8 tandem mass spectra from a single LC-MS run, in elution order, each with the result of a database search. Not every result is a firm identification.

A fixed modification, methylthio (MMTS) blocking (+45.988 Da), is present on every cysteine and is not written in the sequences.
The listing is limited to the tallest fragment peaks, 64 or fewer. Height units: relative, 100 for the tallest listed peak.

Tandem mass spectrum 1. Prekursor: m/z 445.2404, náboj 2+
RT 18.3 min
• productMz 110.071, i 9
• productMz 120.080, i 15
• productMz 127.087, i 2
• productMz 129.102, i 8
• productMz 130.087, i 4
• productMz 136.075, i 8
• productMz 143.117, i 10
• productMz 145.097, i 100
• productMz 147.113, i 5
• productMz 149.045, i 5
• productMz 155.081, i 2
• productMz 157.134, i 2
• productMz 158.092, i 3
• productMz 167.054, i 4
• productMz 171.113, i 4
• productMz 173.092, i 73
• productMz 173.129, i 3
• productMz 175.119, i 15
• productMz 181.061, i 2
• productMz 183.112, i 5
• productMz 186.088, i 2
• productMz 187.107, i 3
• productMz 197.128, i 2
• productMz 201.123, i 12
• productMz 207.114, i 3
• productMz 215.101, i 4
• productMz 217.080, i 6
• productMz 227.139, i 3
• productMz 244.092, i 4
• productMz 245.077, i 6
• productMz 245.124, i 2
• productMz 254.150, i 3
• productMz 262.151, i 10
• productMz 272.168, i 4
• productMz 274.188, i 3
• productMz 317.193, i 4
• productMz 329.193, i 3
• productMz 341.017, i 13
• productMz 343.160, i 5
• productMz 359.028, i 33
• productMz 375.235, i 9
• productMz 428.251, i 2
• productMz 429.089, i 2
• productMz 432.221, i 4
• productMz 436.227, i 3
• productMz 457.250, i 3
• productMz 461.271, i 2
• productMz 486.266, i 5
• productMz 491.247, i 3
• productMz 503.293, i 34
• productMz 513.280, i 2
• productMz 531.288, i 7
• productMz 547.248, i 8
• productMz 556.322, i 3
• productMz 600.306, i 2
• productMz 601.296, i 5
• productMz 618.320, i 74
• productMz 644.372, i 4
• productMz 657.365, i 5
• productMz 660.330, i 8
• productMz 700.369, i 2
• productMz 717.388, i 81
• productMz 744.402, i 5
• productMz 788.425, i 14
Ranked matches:
1. ASLTGTPSR (tentative, 60%)
2. AVSEQLSR (speculative, 10%)
Peak assignments (first sequence): 158.092 (y1-17) | 175.119 (y1) | 245.124 (y2-17) | 254.150 (b3-18) | 262.151 (y2) | 436.227 (p-18^2) | 531.288 (b6) | 600.306 (y6-18) | 601.296 (y6-17) | 618.320 (y6)
Likely co-fragmented peptide: FSTVQGPR, charge 2, m/z 446.24; its peaks: 329.193 (y3) | 457.250 (y4) | 556.322 (y5) | 657.365 (y6) | 744.402 (y7)

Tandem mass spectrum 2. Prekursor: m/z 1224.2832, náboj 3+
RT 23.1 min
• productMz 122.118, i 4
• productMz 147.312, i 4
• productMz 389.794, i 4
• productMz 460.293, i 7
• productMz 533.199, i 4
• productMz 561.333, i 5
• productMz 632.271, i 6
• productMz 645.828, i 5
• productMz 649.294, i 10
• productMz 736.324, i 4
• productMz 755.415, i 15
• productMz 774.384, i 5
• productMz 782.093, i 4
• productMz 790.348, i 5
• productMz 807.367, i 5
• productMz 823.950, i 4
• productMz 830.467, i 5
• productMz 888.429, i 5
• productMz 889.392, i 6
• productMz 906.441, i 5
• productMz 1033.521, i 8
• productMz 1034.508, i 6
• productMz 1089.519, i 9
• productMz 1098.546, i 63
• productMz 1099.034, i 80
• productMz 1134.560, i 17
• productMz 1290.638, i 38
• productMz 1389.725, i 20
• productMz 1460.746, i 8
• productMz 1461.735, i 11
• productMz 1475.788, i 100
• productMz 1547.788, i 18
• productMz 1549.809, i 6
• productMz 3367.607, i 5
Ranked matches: not identified

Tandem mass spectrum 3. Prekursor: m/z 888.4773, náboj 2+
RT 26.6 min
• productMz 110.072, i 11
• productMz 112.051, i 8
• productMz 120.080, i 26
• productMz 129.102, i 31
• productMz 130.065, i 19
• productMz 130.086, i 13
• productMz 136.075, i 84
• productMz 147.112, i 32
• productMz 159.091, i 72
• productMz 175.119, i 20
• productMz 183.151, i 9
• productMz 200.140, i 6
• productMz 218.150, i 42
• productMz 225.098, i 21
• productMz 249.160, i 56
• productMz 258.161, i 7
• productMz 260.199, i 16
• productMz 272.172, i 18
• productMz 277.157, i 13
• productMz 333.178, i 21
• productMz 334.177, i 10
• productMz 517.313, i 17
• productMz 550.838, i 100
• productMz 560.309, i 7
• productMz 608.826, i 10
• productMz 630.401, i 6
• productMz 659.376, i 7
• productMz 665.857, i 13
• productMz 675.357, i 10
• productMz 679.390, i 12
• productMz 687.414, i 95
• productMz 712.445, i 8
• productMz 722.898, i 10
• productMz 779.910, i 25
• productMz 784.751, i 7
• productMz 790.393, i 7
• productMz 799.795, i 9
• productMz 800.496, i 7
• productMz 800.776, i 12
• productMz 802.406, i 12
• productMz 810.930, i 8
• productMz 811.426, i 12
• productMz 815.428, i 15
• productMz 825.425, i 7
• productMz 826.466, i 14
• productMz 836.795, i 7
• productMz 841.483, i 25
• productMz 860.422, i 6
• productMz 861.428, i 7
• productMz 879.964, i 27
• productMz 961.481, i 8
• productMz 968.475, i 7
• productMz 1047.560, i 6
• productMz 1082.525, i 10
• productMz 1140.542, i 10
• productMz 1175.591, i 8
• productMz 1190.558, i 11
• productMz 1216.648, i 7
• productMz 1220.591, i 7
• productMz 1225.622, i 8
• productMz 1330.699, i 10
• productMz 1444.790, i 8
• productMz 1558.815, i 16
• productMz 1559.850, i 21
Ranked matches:
1. KENFRPISLMNIDAK (good, 90%)
Precursor mass error: +0.0 ppm; Backbone bonds with an ion: 6 of 14; Species: Homo sapiens; Stretches of unproven order: K1-R5, P6-M10
Peak assignments: 120.080 (imm. F) | 129.102 (y1-18) | 130.086 (y1-17) | 147.112 (y1) | 200.140 (y2-18) | 218.150 (y2) | 333.178 (y3) | 560.309 (y5) | 608.826 (b10^2) | 665.857 (b11^2) | 675.357 (b5) | 779.910 (b13^2) | 815.428 (b14^2) | 879.964 (p-17^2) | 1216.648 (b10) | 1330.699 (b11) | 1558.815 (b13)

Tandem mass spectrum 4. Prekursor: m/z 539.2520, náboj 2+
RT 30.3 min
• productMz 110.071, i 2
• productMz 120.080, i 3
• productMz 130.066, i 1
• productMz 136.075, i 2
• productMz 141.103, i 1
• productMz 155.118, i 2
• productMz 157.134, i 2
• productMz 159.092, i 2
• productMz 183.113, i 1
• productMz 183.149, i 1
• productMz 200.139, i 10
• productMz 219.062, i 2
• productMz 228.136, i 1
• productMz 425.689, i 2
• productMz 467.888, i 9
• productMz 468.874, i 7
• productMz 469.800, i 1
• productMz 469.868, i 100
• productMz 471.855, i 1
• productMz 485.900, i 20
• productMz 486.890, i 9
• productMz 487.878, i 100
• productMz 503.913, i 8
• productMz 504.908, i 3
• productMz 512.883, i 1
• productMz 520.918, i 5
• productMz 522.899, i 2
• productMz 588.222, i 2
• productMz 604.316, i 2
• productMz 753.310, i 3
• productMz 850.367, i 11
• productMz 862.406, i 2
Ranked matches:
1. NIPCSWVGR (good, 90%)
Precursor mass error: -0.1 ppm; Backbone bonds with an ion: 3 of 8; Species: Homo sapiens; Stretches of unproven order: N1-I2, S5-R9
Peak assignments: 159.092 (imm. W) | 200.139 (a2) | 228.136 (b2) | 425.689 (y7^2) | 604.316 (y5) | 753.310 (y6) | 850.367 (y7)

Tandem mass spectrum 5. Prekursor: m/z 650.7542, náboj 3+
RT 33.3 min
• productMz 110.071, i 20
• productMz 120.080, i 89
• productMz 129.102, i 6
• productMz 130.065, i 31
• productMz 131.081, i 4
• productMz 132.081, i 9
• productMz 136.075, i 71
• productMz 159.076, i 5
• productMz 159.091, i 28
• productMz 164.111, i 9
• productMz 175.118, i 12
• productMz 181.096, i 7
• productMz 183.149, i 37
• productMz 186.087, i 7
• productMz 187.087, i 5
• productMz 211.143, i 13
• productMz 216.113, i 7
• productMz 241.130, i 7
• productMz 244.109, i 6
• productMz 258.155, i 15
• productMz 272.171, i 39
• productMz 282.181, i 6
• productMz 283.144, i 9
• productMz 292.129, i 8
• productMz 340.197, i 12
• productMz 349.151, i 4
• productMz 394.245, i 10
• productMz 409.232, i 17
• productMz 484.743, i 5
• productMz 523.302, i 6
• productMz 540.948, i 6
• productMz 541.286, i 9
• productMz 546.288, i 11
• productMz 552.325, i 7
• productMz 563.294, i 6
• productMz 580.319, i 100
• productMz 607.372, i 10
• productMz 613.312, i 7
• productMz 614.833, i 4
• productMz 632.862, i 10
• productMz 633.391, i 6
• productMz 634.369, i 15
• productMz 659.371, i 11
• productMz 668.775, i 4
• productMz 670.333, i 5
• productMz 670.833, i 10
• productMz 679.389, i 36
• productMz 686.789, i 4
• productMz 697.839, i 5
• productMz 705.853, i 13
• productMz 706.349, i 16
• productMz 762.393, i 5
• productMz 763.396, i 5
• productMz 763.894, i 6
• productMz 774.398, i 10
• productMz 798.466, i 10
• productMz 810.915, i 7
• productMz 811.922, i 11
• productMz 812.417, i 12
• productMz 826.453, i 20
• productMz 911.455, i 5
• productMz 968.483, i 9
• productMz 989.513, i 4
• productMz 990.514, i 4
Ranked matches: unidentified

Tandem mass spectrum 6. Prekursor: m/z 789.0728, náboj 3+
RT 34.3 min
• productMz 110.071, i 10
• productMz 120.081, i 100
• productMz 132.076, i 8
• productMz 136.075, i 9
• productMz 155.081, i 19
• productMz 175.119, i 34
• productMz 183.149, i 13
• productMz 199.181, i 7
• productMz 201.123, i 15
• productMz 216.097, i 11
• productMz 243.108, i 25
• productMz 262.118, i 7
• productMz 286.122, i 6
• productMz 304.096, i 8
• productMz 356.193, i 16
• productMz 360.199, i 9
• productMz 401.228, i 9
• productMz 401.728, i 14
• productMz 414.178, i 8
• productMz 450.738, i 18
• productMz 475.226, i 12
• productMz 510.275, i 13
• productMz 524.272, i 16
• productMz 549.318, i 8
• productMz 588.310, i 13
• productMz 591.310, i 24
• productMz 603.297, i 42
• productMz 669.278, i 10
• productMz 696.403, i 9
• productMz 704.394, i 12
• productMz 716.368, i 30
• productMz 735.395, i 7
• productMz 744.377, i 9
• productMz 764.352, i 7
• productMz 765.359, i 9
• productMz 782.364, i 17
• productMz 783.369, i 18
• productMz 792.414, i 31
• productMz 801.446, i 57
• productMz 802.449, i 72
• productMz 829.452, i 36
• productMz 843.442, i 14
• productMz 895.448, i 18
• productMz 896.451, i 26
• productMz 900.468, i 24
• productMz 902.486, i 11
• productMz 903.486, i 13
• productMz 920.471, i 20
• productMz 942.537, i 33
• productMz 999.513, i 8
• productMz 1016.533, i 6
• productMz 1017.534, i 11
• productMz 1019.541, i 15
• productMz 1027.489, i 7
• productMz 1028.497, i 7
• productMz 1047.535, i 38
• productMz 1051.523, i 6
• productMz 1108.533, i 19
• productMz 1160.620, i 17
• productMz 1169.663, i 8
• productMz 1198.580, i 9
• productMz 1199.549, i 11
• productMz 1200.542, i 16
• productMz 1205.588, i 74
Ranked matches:
1. LIHHDQVGFIPGMQGWFNIR (firm, 99%)
Precursor mass error: +0.7 ppm; Backbone bonds with an ion: 12 of 19; Species: Homo sapiens; Stretches of unproven order: L1-Q6, F17-I19
Peak assignments: 110.071 (imm. H) | 120.081 (imm. F) | 155.081 (PG internal) | 175.119 (y1) | 199.181 (a2) | 262.118 (FN internal) | 286.122 (PGM internal) | 414.178 (PGMQ internal) | 450.738 (b8^2) | 524.272 (b9^2) | 549.318 (y4) | 603.297 (y10^2) | 735.395 (y5) | 744.377 (b6) | 792.414 (y6) | 843.442 (b7) | 900.468 (b8) | 920.471 (y7) | 1019.541 (a9) | 1047.535 (b9) | 1051.523 (y8) | 1108.533 (y9) | 1160.620 (b10) | 1205.588 (y10)
Likely co-fragmented peptide: NQILNLTTDNANILLQIDNAR, charge 3, m/z 789.76; its peaks: 243.108 (b2) | 356.193 (b3) | 360.199 (y3) | 475.226 (y4) | 588.310 (y5) | 696.403 (b6) | 716.368 (y6) | 829.452 (y7) | 942.537 (y8) | 1169.663 (y10)

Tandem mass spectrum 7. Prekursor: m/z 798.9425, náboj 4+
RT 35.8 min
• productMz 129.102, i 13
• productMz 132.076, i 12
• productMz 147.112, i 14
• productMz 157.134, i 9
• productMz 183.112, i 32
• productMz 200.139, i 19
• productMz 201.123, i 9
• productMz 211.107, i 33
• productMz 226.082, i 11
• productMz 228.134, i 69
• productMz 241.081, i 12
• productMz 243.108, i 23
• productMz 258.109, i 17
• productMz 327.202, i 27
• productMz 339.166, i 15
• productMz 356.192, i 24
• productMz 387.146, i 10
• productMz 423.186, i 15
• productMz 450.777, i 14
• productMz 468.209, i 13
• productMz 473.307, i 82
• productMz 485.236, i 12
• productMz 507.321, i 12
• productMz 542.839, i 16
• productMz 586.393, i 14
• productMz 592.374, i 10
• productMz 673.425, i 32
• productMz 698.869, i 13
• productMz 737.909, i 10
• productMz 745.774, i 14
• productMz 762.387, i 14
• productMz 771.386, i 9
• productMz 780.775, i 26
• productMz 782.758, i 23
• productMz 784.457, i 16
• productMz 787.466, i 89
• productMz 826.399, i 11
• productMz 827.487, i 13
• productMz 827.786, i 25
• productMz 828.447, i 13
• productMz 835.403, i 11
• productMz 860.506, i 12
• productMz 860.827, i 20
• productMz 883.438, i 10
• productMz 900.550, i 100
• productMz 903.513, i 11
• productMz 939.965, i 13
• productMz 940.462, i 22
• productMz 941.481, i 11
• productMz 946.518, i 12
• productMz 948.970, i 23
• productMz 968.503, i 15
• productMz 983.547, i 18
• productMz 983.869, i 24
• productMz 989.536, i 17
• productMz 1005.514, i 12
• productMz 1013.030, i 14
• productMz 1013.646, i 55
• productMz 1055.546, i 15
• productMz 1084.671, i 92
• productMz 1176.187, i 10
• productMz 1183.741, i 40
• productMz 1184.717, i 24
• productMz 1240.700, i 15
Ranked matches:
1. LNQEEVESLNRPITGSEIVAIINSLPTKK (firm, 99%)
Precursor mass error: +0.2 ppm; Backbone bonds with an ion: 16 of 28; Species: Homo sapiens; Stretches of unproven order: L1-N2, S8-E17, P26-K28
Peak assignments: 129.102 (y1-18) | 147.112 (y1) | 183.112 (SL-18 internal) | 200.139 (a2) | 201.123 (SL internal) | 211.107 (b2-17) | 228.134 (b2) | 243.108 (NQ internal) | 258.109 (QE internal) | 327.202 (PTK internal) | 339.166 (b3-17) | 356.192 (b3) | 450.777 (y8^2) | 468.209 (b4-17) | 473.307 (y4) | 485.236 (b4) | 507.321 (y9^2) | 542.839 (y10^2) | 586.393 (y5) | 592.374 (y11^2) | 673.425 (y6) | 784.457 (y22^3) | 787.466 (y7) | 827.487 (y23^3) | 860.506 (y24^3) | 900.550 (y8) | 903.513 (y25^3) | 939.965 (b17-18^2) | 940.462 (b17-17^2) | 946.518 (y26^3) | 948.970 (b17^2) | 1005.514 (b18^2) | 1013.646 (y9) | 1084.671 (y10) | 1176.187 (y22^2) | 1183.741 (y11) | 1240.700 (y23^2)

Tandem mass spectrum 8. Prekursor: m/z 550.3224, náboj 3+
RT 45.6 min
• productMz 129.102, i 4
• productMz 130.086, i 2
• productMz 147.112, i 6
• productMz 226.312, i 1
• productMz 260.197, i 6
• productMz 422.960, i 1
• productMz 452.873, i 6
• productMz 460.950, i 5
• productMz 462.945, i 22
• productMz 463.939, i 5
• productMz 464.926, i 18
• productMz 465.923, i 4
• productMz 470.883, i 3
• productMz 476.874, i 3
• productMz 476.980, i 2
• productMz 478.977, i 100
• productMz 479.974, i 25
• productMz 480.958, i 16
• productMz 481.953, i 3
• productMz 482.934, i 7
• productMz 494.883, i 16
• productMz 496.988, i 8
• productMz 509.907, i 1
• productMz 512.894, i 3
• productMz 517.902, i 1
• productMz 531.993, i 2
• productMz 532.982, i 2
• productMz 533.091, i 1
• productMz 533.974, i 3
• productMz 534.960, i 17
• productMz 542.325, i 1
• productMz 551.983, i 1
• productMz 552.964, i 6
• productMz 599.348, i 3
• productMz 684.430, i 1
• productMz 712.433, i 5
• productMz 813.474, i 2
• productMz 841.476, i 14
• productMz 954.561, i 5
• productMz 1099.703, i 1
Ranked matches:
1. KLEDLLEKSFSLVK (good, 90%)
Precursor mass error: +0.4 ppm; Backbone bonds with an ion: 4 of 13; Species: Homo sapiens; Stretches of unproven order: K1-L5, K8-V13
Peak assignments: 129.102 (y1-18) | 130.086 (y1-17) | 147.112 (y1) | 599.348 (b5) | 684.430 (a6) | 712.433 (b6) | 813.474 (a7) | 841.476 (b7)

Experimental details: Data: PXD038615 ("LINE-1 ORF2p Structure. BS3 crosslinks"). The sample comes from Homo sapiens. Sample conditions: material: purified full-length ORF2p protein; treatment: BS3 cross-linker. Digestion was done with trypsin. The fragmentation method was HCD, and the measurements were made on Orbitrap Exploris 480.